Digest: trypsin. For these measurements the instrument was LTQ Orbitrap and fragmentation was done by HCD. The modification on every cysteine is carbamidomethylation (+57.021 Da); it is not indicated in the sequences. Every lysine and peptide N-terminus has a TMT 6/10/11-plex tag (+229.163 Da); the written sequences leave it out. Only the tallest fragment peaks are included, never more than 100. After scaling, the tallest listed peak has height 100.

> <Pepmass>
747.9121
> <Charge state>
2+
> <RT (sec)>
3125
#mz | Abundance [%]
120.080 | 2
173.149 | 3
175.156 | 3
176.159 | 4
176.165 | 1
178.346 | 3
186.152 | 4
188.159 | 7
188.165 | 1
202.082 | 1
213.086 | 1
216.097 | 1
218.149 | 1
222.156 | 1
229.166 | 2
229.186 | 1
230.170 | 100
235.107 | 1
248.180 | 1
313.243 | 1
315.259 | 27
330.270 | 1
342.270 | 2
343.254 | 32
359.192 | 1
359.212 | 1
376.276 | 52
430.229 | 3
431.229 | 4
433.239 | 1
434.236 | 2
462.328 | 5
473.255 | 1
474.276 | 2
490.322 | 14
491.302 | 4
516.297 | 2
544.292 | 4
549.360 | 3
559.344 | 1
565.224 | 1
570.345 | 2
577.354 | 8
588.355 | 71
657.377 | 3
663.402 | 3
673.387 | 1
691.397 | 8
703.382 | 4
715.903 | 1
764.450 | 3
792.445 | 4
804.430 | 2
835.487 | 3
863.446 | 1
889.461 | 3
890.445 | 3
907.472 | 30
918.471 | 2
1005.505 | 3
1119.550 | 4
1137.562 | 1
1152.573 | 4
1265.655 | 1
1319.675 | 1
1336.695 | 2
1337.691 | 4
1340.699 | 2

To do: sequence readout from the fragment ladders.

Precursor m/z 747.9121, charge 2+, neutral mass 1493.810 Da.

Reading the y ions from the C-terminus, with water plus a proton (19.018) as the start:
y1 376.276: +357.258 = K(+229.16)
y2 491.302: +115.026 = D
y3 588.355: +97.053 = P
y4 703.382: +115.027 = D
y5 804.430: +101.048 = T
y6 918.471: +114.041 = N
y7 1005.505: +87.034 = S
y8 1152.573: +147.068 = F
The whole peptide (MH+) lies 342.24 above the last y ion, matching L/I with the terminal +229.16

Stepping through the b ions from the N-terminus, beginning from a proton (1.007):
b1 343.254: +342.247 = L/I with the terminal +229.16
b2 490.322: +147.068 = F
b3 577.354: +87.032 = S
b4 691.397: +114.043 = N
b5 792.445: +101.048 = T
b6 907.472: +115.027 = D
b8 1119.550: +212.078 = a gap that could be D + P
Mass difference, last b ion to MH+ minus H2O: 357.26 = K(+229.16)

The match is the peptide IFSNTDPDK. Its calculated mass is 1493.813 Da. The mass differences alone cannot distinguish L from I.

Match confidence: near certain, 99%
Ions assigned:
- 230.170: intact tag
- 588.355: y3
- 376.276: y1
- 343.254: b1
- 907.472: b6
- 315.259: a1
- 490.322: b2
- 691.397: b4
- 577.354: b3
- 462.328: a2
- 491.302: y2
- 792.445: b5
- 1152.573: y8
- 1119.550: b8
- 703.382: y4
- 1005.505: y7
- 764.450: a5
- 663.402: a4
- 549.360: a3
- 890.445: b6-NH3
- 889.461: b6-H2O
- 120.080: F immonium
- 804.430: y5
- 918.471: y6
- 570.345: y3-H2O
- 474.276: y2-NH3
- 673.387: b4-H2O
- 559.344: b3-H2O
- 202.082: SN internal
- 216.097: NT internal
- 235.107: FS internal
- 213.086: DP internal